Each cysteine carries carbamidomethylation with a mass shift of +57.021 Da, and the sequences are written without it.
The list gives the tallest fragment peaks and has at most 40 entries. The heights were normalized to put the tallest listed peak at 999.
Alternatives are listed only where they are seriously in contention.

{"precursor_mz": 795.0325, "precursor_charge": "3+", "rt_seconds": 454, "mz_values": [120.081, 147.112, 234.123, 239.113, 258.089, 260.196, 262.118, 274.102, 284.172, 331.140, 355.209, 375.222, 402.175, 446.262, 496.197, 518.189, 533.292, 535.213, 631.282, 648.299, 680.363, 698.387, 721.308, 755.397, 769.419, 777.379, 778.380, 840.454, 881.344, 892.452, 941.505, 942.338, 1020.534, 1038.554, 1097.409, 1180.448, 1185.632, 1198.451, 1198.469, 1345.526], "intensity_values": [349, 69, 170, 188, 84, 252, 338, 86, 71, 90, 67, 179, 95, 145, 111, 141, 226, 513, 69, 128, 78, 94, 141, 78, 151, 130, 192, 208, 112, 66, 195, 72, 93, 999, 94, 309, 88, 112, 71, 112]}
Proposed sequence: THPCPQCSETFPTAATLEAHK (high, 99%)
Formula: C101H155N29O34S2
Precursor mass error: +1.0 ppm
Intensity explained: 54%
Backbone bonds with an ion: 14 of 20
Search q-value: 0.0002
Order taken from the database: T1-H2, P3-C4, P5-Q6, S8-E9, T16-E18
Identified fragments:
mz,ion
120.081,imm(F)
147.112,y1
239.113,b2
258.089,internal PC
284.172,y2
355.209,y3
496.197,b4
680.363,y6-H2O
698.387,y6
721.308,b6
769.419,y7
840.454,y8
881.344,b7
941.505,y9
1020.534,y10-H2O
1038.554,y10
1097.409,b9
1180.448,b10-H2O
1185.632,y11
1198.469,b10
1345.526,b11

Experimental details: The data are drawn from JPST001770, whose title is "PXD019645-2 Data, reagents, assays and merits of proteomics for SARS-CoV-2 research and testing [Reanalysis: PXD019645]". Proteins were cut into peptides with trypsin. Mass spectrometer used: Orbitrap Fusion Lumos.